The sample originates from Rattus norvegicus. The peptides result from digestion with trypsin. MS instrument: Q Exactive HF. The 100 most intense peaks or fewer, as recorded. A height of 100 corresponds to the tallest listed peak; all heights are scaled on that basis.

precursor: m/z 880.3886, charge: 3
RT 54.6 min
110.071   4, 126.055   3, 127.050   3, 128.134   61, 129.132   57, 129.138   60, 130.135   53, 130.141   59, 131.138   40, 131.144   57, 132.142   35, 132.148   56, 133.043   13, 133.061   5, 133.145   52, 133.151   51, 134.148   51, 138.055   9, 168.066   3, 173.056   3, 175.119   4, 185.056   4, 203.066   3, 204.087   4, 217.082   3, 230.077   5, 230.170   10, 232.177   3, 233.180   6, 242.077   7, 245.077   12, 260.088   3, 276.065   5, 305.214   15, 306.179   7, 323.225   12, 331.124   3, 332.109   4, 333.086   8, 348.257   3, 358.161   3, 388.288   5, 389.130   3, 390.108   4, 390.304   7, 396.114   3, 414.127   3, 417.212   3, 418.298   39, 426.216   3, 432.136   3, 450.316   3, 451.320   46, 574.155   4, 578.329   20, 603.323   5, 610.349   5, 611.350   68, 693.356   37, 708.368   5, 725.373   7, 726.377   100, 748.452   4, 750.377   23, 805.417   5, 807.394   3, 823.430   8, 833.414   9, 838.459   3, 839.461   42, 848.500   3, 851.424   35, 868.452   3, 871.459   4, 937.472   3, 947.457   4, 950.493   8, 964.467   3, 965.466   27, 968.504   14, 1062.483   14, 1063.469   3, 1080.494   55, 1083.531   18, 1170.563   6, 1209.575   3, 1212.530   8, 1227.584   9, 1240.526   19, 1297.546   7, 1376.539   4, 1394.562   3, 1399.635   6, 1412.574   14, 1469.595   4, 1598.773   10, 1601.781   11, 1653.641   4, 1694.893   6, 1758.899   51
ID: [TMTpro]-LC[Carbamidomethyl]DGTNDC[Carbamidomethyl]GDGSDELDC[Carbamidomethyl]K[TMTpro], confident, 99%
Theoretical neutral mass: 2638.1442 Da
Bonds covered: 17 of 17
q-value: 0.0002
Order not fixed by the main ion series: none
Peak assignments:
y1: 451.320
y2: 611.350
y2++: 306.179
y3: 726.377
y4: 839.461
y5: 968.504
y6: 1083.531
y7: 1170.563
y8: 1227.584
y10: 1399.635
b1: 418.298
b2: 578.329
b3: 693.356
b4: 750.377
b5: 851.424
b6: 965.466
b7: 1080.494
b8: 1240.526
b9: 1297.546
b10: 1412.574
b11: 1469.595
y3-H2O: 708.368
y5-H2O: 950.493
y8-H2O: 1209.575
b5-H2O: 833.414
b6-H2O: 947.457
b7-H2O: 1062.483
b7-NH3: 1063.469
b10-H2O: 1394.562
b13-H2O: 1653.641
a1: 390.304
a5: 823.430
a6: 937.472
a8: 1212.530
DG internal: 173.056
SD-H2O internal: 185.056
SD internal: 203.066
DE-CO internal: 217.082
ND internal: 230.077
DGS-H2O internal: 242.077
DE internal: 245.077
DGS internal: 260.088
C[Carbamidomethyl]D internal: 276.065
TND internal: 331.124
SDE internal: 332.109
C[Carbamidomethyl]DG internal: 333.086
DEL internal: 358.161
GSDE internal: 389.130
NDC[Carbamidomethyl] internal: 390.108
immonium C(cam): 133.043
tag ion: 305.214
reporter ion: 128.134
reporter ion: 129.132
reporter ion: 129.138
reporter ion: 130.135
reporter ion: 130.141
reporter ion: 131.138
reporter ion: 131.144
reporter ion: 132.142
reporter ion: 132.148
reporter ion: 133.145
reporter ion: 133.151
reporter ion: 134.148